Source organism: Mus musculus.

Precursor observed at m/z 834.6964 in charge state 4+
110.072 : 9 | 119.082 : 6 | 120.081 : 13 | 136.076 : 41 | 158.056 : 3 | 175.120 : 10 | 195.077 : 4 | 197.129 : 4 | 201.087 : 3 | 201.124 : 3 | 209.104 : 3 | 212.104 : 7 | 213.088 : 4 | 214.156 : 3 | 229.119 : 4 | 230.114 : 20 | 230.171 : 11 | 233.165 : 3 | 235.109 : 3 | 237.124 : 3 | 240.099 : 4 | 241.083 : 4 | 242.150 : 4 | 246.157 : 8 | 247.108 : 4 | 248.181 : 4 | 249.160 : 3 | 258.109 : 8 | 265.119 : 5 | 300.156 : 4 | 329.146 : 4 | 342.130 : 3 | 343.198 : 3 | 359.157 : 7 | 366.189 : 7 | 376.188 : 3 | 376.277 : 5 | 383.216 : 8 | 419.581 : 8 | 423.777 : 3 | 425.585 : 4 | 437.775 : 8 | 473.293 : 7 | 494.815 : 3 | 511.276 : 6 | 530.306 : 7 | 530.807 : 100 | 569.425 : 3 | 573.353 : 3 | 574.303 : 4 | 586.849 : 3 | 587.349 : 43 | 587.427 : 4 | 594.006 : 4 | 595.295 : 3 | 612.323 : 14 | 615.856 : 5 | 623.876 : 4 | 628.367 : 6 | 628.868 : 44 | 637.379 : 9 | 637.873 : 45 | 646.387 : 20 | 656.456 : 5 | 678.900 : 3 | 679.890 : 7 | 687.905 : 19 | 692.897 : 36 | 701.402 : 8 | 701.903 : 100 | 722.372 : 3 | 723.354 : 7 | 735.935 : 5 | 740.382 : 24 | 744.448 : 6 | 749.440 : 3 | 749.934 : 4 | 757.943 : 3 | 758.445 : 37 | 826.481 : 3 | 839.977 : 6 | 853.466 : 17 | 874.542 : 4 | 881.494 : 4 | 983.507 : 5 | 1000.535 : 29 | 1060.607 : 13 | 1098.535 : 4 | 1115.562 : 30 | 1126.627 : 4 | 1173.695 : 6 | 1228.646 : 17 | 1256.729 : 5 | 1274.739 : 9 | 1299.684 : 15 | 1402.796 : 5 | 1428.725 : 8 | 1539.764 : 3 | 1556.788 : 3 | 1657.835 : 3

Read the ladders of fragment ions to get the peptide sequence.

Since the precursor at m/z 834.6964 has charge 4+, its neutral mass is 3334.756 Da.

y series read C-terminus first; origin at water plus a proton (19.018):
y1 175.120: +156.102 = R
y2 246.157: +71.037 = A
y3 383.216: +137.059 = H
y4 511.276: +128.060 = Q
y5 612.323: +101.047 = T
y6 740.382: +128.059 = Q
y7 853.466: +113.084 = L/I
y8 1000.535: +147.069 = F
y9 1115.562: +115.027 = D
y10 1228.646: +113.084 = L/I
y11 1299.684: +71.038 = A
y12 1428.725: +129.041 = E
y13 1556.788: +128.063 = Q
y14 1657.835: +101.047 = T
Going from the last y ion to the whole peptide (MH+): 1677.93 = a stretch that the mass alone does not identify

From a start of one proton (1.007), the b ions read from the N-terminal end:
b1 587.427: +586.420 = K(+229.16) with the terminal +229.16
b(n) 874.542: +287.115 = perhaps T + W (order unknown)
b(n) 1060.607: +186.065 = perhaps W, or A + D, or E + G (order unknown)
b(n) 1173.695: +113.088 = L/I
b(n) 1274.739: +101.044 = T
b(n) 1402.796: +128.057 = Q

Between the cleavages of b 1402.796 and y 1657.835, by the precursor mass: 276.14 = perhaps L/I + Y (order unknown)

Combined: [+229.1629]-K[+229.1629]<287.115><186.065>LTQ<276.14>TQEALDFLQTQHAR. These steps give only the mass of each gap. I and L are not distinguished.

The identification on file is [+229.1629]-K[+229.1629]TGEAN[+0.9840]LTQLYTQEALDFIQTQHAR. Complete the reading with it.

287.115 Da is TGE, whose residues add up to 287.112.
186.065 Da is AN[+0.9840], whose residues add up to 186.064.
276.14 Da is LY, whose residues add up to 276.147.
Whole peptide: calculated 3334.756 Da, measured 3334.756.

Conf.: firm, 99%
Peak annotations: 175.120: y1, 246.157: y2, 383.216: y3, 511.276: y4, 612.323: y5, 740.382: y6, 853.466: y7, 1000.535: y8, 1115.562: y9, 1228.646: y10, 1299.684: y11, 1428.725: y12, 1556.788: y13, 1657.835: y14, 587.427: b1, 874.542: b4, 437.775: b4(2+), 473.293: b5(2+), 1060.607: b6, 530.807: b6(2+), 1173.695: b7, 587.349: b7(2+), 1274.739: b8, 637.873: b8(2+), 1402.796: b9, 701.903: b9(2+), 758.445: b10(2+), 839.977: b11(2+), 366.189: y3-17, 595.295: y5-17, 722.372: y6-18, 723.354: y6-17, 983.507: y8-17, 1098.535: y9-17, 1539.764: y13-17, 1256.729: b8-18, 628.868: b8-18(2+), 692.897: b9-18(2+), 749.440: b10-18(2+), 749.934: b10-17(2+), 881.494: b12-18(2+), 201.087: internal EA, 201.124: internal N[+0.9840]L-28, 209.104: internal HA, 212.104: internal TQ-18, 214.156: internal QL-28, 229.119: internal N[+0.9840]L, 230.114: internal TQ, 237.124: internal YT-28, 240.099: internal QE-18, 242.150: internal QL, 247.108: internal YT-18, 258.109: internal QE, 265.119: internal YT, 300.156: internal AN[+0.9840]L, 329.146: internal QEA, 343.198: internal LTQ, 359.157: internal TQE, 376.188: internal LDF, 110.072: Imm-H, 120.081: Imm-F, 136.076: Imm-Y, 230.171: whole tag